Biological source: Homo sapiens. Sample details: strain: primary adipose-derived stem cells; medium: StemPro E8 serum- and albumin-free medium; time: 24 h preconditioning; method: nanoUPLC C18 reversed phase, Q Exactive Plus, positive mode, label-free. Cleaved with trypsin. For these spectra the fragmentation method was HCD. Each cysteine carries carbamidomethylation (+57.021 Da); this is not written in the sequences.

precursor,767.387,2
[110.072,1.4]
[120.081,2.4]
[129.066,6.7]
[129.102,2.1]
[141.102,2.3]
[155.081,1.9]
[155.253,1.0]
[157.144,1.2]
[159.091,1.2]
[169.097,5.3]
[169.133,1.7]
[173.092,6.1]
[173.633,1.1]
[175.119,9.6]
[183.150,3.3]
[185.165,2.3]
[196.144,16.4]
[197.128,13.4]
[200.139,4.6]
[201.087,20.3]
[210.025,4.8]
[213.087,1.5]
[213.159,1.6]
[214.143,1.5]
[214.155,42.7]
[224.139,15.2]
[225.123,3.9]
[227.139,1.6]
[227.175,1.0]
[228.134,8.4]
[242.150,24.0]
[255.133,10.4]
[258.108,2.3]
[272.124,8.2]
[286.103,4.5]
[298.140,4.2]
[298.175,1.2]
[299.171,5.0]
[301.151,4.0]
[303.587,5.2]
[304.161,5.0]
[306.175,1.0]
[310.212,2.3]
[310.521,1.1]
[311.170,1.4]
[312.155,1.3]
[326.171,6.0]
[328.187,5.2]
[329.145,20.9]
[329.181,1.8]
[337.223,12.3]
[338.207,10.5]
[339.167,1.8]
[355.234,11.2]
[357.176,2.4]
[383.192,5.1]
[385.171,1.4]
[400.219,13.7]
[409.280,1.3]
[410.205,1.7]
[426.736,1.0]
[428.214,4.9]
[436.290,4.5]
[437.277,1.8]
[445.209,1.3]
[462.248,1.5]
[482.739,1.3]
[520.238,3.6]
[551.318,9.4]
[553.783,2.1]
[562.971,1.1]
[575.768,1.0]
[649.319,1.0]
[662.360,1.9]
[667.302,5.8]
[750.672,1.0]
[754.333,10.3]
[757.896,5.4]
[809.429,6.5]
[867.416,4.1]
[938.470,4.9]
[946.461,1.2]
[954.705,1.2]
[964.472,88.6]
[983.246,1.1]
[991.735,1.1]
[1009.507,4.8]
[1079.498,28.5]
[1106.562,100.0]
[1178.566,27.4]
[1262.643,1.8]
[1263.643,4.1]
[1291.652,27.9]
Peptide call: QIIVDPLSFSEER with an M+1 precursor (prob. 0.90)
PTMs: none
Molecular formula: C68H109N17O23
Share of listed intensity explained: 52%
Bond coverage: 10 of 12
Protein: Catenin alpha-1 (CTNNA1, P35221)
Position in protein: 288-300
Precursor neutral mass: 1532.759 Da (M+1 peak)
Order not fixed by the main ion series: Q1-I2, S10-E11
Assigned peaks: 964.472 y_8 | 214.155 a_2 | 1079.498 y_9 | 1291.652 y_11 | 1178.566 y_10 | 242.150 b_2 | 224.139 b_2-H2O | 337.223 b_3-H2O | 355.234 b_3 | 338.207 b_3-NH3 | 754.333 y_6 | 175.119 y_1 | 551.318 b_5-H2O | 326.171 int(DPL) | 667.302 y_5 | 757.896 p-H2O²⁺ | 328.187 int(IVD) | 304.161 y_2 | 436.290 b_4-H2O | 867.416 y_7 | 225.123 b_2-NH3 | 520.238 y_4 | 120.081 F immonium | 185.165 int(IV-CO) | 437.277 b_4-NH3 | 213.159 int(IV) | 213.087 int(DP) | 482.739 y_8²⁺ | 312.155 int(VDP) | 298.175 int(PLS) | 946.461 y_8-H2O | 227.175 int(II)